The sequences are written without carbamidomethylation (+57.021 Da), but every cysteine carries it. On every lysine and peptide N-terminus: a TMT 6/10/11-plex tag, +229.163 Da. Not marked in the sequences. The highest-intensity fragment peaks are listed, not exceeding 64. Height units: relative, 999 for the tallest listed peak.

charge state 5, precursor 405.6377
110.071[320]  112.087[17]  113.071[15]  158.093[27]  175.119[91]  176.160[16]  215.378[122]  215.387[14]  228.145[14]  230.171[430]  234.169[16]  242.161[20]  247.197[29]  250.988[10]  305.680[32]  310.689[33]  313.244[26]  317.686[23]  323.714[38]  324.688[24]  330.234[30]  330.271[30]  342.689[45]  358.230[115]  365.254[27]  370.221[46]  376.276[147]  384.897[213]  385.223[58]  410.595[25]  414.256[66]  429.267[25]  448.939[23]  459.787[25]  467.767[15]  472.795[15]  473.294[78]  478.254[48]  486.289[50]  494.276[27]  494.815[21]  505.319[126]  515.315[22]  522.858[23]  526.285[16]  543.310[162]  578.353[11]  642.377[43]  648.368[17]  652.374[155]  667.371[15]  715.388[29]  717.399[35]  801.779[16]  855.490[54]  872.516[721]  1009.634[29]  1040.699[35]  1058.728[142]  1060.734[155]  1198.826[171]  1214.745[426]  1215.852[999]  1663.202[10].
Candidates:
1. QAGGHKDPEKNR: 99%
PTMs: only the fixed ones; Molecular formula: C78[13C]12H149N24[15N]3O25; Calculated mass: 2023.1532 Da; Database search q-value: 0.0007; Organism: Homo sapiens; Order not fixed by the main ion series: P8-E9, K10-N11
Ion assignments: 175.12 -> y1; 323.71 -> y3++; 872.52 -> y5; 494.28 -> y6++; 448.94 -> y7+++; 358.23 -> b1; 429.27 -> b2; 486.29 -> b3; 543.31 -> b4; 158.09 -> y1-NH3; 855.49 -> y5-NH3; 526.29 -> b4-NH3; 330.23 -> a1; 515.32 -> a4; 667.37 -> internal GHKD; 110.07 -> immonium H; 112.09 -> immonium R-NH3; 230.17 -> intact tag

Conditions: Species sampled: Homo sapiens. Recorded for this sample: strain: iPSC line with NKX2-1 GFP and SFTPC tdTomato reporters; material: iPSC-derived alveolar epithelial type 2 cells; genotype: doxycycline-inducible KRAS G12D in AAVS1; extract: whole proteome; tmt mix: doxycycline vs vehicle. Digestion: trypsin. Instrument used: Q Exactive HF-X. The peak lists were processed by MaxQuant, which moves fragments of known charge to their 1+ m/z.